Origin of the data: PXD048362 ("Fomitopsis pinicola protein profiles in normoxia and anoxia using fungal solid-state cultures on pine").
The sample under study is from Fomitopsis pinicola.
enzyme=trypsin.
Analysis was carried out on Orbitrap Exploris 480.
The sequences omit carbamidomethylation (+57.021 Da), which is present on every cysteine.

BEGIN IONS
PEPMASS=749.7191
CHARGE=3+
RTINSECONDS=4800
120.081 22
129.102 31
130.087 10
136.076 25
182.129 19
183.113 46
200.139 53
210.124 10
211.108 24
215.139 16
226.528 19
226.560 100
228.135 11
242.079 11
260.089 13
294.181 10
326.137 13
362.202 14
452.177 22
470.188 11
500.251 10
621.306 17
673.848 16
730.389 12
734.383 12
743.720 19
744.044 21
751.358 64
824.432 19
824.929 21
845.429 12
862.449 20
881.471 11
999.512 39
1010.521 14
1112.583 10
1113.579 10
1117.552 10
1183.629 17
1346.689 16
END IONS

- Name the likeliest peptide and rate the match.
  #1 QVDGSLSTLYALHQIMQSQK, probability 0.99

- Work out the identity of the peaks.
  200.139 a2, 999.512 y8, 129.102 y1-H2O, 136.076 Y immonium, 211.108 b2-NH3, 824.929 y14++ isotope, 744.044 prec-NH3+++, 862.449 y7, 743.720 prec-H2O+++, 824.432 y14++, 1183.629 y10, 621.306 y5, 1346.689 y11, 215.139 int TL, 673.848 y11++, 362.202 y3, 1010.521 y18++, 260.089 int DGS, 326.137 b3-NH3, 845.429 y7-NH3, 730.389 y12++, 734.383 y6, 228.135 b2, 470.188 b5-NH3, 242.079 int DGS-H2O, 1113.579 y9 isotope, 500.251 y8++, 1112.583 y9, 1117.552 b11-H2O, 130.087 y1-NH3, 210.124 b2-H2O

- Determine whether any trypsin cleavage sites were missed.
  None.

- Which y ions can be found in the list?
  y3, y5, y6, y7, y8, y9, y10, y11, y12, y14 and y18.

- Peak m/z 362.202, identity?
  That peak, m/z 362.202, is y3: the last 3 residues (SQK), charge 1+.

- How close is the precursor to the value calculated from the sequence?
  The calculated m/z comes out at 749.7194, for an error of -0.5 ppm.